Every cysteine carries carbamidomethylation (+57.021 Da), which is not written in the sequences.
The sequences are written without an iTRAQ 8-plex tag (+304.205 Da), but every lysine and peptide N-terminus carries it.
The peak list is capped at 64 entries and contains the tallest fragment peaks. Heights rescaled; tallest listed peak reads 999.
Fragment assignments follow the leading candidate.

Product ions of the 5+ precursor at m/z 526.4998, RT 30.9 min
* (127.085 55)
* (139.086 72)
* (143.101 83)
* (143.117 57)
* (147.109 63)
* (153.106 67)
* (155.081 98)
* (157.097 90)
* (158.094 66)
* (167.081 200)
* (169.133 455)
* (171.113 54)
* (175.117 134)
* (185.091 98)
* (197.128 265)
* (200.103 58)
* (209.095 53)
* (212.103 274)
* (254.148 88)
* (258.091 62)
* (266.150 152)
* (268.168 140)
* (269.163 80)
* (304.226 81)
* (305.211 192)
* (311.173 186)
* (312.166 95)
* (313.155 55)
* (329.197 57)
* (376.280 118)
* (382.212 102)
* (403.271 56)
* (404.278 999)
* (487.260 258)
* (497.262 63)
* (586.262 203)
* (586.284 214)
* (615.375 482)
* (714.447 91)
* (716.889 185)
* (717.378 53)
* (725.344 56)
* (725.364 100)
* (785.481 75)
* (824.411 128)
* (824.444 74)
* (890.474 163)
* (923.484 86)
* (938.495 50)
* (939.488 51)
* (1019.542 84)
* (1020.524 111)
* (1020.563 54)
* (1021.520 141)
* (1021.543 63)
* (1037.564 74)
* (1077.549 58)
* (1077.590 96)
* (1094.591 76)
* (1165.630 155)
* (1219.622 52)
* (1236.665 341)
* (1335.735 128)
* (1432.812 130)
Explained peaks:
175.117 y1 +R
329.197 y3 +PG
586.284 y5 +PC
1037.564 y9
1094.591 y10 +G
1165.630 y11 +A
1236.665 y12 +A
1335.735 y13 +V
1432.812 y14 +P
716.889 y14^2
404.278 b1 +V
615.375 b3 +PN
714.447 b4 +V
785.481 b5 +A
158.094 y1-NH3
312.166 y3-NH3
725.344 y6-NH3
824.411 y7-NH3
923.484 y8-NH3
1020.524 y9-NH3
1077.549 y10-NH3
1219.622 y12-NH3
376.280 a1
143.117 int(VA-CO)
155.081 int(GP)
157.097 int(PS-CO)
167.081 int(PS-H2O)
169.133 int(VP-CO)
171.113 int(VA)
185.091 int(PS)
197.128 int(VP)
200.103 int(AQ)
212.103 int(PN)
258.091 int(PC)
268.168 int(PVA)
311.173 int(PNV)
382.212 int(PNVA)
305.211 cleaved tag
1021.520 y9-NH3 13C
Possible identities:
* VPNVAQPSVPVAAGPVVRPCPGR: firm, 99%
Modifications: only the fixed ones
Elemental formula: C109[13C]7H194N35[15N]O31S
Theoretical neutral mass: 2627.4637 Da
Mass error: -0.4 ppm
Share of listed intensity explained: 74%
Bonds covered: 13 of 22
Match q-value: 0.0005
Protein: Alpha-2-HS-glycoprotein (AHSG, A0ABI7YYG7)
Species: Felis catus
Measured neutral mass: 2627.463 Da

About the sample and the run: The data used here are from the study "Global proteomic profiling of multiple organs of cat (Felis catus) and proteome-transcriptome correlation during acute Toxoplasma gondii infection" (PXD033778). Species sampled: Felis catus. Conditions of this sample: time: 7 days post-infection. Digestion protease: trypsin. Instrument: TripleTOF 5600.